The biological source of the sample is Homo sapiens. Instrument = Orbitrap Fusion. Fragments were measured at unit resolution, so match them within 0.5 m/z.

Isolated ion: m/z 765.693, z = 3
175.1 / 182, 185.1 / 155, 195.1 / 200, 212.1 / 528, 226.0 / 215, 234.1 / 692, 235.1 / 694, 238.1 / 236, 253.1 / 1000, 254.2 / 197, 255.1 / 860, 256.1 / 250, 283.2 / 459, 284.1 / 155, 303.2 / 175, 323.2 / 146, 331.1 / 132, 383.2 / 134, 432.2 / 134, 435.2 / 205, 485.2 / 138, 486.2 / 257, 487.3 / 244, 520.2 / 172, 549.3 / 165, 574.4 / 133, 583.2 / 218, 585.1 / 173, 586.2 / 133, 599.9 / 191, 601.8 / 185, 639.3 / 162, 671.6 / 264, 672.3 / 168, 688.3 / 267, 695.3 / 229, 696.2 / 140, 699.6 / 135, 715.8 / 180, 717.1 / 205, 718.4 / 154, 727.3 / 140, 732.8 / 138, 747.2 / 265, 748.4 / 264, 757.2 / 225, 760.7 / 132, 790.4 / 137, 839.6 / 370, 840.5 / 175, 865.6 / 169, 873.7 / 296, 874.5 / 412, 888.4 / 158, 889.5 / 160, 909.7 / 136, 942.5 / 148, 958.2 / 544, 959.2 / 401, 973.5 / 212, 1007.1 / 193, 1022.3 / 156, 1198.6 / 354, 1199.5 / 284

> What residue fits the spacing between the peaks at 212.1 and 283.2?
Gap 71.1: alanine (A), residue mass 71.0.

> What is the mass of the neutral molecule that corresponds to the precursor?
The m/z less the proton mass (1.00728), all multiplied by 3, is 2294.057 Da.

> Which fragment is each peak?
253.1 y2, 255.1 a4, 235.1 y2-H2O, 958.2 y18^2+ or y19-H3PO4^2+, 212.1 b3, 283.2 b4, 839.6 y16^2+, 1198.6 y11, 1199.5 y11 13C, 688.3 y6, 486.2 y4, 973.5 y9, 1007.1 y19^2+, 599.9 y11^2+, 520.2 b7-H3PO4, 549.3 b12^2+

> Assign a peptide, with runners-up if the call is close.
- GPGAPAS(ph)PSASHPQGLDTTPK(+8)PH	95%